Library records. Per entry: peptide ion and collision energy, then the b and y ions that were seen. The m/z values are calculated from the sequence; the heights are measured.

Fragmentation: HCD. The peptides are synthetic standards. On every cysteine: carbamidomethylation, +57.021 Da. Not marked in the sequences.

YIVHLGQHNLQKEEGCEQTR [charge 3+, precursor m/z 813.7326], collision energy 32
'175.1190': 0.26 "y1"
'277.1547': 0.53 "b2"
'404.2252': 0.16 "y3"
'513.2820': 0.32 "b4"
'531.7776': 0.47 "b9(2+)"
'568.7537': 0.16 "y9(2+)"
'626.3661': 0.21 "b5"
'689.3250': 0.47 "y11(2+)"
'750.3199': 0.53 "y6"
'780.9177': 0.11 "b13(2+)"
'814.8759': 0.21 "y13(2+)"
'879.3625': 0.47 "y7"
'907.4160': 1.00 "y15(2+)"
'963.9579': 0.68 "y16(2+)"
'1008.4051': 0.63 "y8"
'1032.4874': 0.68 "y17(2+)"
'1082.0216': 0.74 "y18(2+)"
'1136.5001': 0.37 "y9"
'1264.5586': 0.21 "y10"

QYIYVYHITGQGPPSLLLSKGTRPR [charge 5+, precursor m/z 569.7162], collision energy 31
'175.1190': 0.03 "y1"
'272.1717': 0.03 "y2"
'292.1292': 0.06 "b2"
'343.2172': 0.02 "y9(3+)"
'401.2381': 0.06 "y7(2+)"
'405.2133': 0.04 "b3"
'442.2735': 0.04 "y12(3+)"
'457.7802': 0.18 "y8(2+)"
'474.6244': 0.16 "y13(3+)"
'493.6316': 0.02 "y14(3+)"
'514.3222': 0.21 "y9(2+)"
'586.3420': 0.02 "y5"
'614.3802': 0.23 "y11(2+)"
'619.8138': 0.06 "b10(2+)"
'662.9066': 1.00 "y12(2+)"
'672.3885': 0.03 "y19(3+)"
'683.8431': 0.01 "b11(2+)"
'711.4330': 0.08 "y13(2+)"
'712.3539': 0.03 "b12(2+)"
'726.7429': 0.01 "y20(3+)"
'739.9437': 0.09 "y14(2+)"
'759.7657': 0.01 "y21(3+)"
'801.4689': 0.02 "y7"
'814.1202': 0.01 "y22(3+)"
'832.4838': 0.02 "y16(2+)"
'883.0076': 0.03 "y17(2+)"
'939.5496': 0.02 "y18(2+)"

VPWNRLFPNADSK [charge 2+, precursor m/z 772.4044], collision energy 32
'147.1128': 0.17 "y1"
'197.1284': 0.09 "b2"
'234.1448': 0.89 "y2"
'349.1718': 0.17 "y3"
'420.2089': 0.14 "y4"
'457.2558': 0.03 "b7(2+)"
'534.2518': 0.06 "y5"
'631.3046': 0.71 "y6"
'653.3518': 0.11 "b5"
'655.8356': 0.06 "b11(2+)"
'674.3439': 0.09 "y11(2+)"
'722.8702': 1.00 "y12(2+)"
'766.4359': 0.17 "b6"
'778.3730': 0.11 "y7"
'891.4570': 0.06 "y8"
'913.5043': 0.66 "b7"
'1047.5582': 0.03 "y9"
'1124.6000': 0.11 "b9"
'1161.6011': 0.06 "y10"
'1195.6371': 0.09 "b10"
'1310.6641': 0.51 "b11"
'1347.6804': 0.11 "y11"
'1397.6960': 0.06 "b12"
'1444.7332': 0.03 "y12"